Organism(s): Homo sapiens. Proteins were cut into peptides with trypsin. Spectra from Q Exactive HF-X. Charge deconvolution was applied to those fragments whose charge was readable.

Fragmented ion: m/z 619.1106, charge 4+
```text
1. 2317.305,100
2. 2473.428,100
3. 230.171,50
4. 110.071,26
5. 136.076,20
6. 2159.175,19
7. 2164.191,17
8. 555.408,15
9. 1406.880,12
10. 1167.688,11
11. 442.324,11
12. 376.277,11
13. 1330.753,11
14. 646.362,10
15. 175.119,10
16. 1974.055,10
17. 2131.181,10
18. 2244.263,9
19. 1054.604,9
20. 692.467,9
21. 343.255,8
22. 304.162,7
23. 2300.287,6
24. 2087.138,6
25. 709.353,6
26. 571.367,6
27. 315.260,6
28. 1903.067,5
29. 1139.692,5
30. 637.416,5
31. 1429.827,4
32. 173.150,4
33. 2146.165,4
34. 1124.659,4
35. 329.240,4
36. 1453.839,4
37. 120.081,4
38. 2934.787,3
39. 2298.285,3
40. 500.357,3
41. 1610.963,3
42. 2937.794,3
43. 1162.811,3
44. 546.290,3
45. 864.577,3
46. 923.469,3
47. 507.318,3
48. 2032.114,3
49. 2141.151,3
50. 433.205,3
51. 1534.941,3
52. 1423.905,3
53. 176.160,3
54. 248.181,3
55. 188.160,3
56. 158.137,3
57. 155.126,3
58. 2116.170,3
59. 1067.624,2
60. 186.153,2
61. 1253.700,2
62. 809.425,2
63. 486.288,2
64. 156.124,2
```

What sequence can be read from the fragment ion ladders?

Precursor m/z = 619.1106, charge = 4+, neutral mass = 2472.413 Da.

The y series is read from the C-terminus and starts from water plus a proton (19.018):
y1 376.277: +357.259 = K(+229.16)
y2 507.318: +131.041 = M
y3 864.577: +357.259 = K(+229.16)
y5 1124.659: +260.082 = a gap that fits E + M (order open)
y6 1253.700: +129.041 = E
y7 1610.963: +357.263 = K(+229.16)
y9 1903.067: +292.104 = a gap that fits E + Y (order open)
y10 2032.114: +129.047 = E
y11 2131.181: +99.067 = V
The last y ion falls 342.24 short of MH+, which corresponds to L/I with the terminal +229.16

Reading the b ions from the N-terminus, with a proton (1.007) as the start:
b1 343.255: +342.248 = L/I with the terminal +229.16
b2 442.324: +99.069 = V
b3 571.367: +129.043 = E

Partial sequence: (+229.16)-LVE[292.104]K(+229.16)E[260.082]K(+229.16)MK(+229.16). Mass does not tell L from I, so L stands for either.

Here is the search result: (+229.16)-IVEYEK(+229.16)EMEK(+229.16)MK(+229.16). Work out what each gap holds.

Gap 292.104 -> YE (292.106)
Gap 260.082 -> ME (260.083)
Calculated mass 2472.414 Da; observed 2472.413 Da.

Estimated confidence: 99%
Peak annotations: {"immonium Y": 136.08, "cleaved tag": 230.17, "a1": 315.26, "b1": 343.26, "y1": 376.28, "b2": 442.32, "y2": 507.32, "b3": 571.37, "y3": 864.58, "y5": 1124.66, "y6": 1253.70, "y7": 1610.96, "y9": 1903.07, "y10": 2032.11, "y11": 2131.18, "precursor": 2473.43}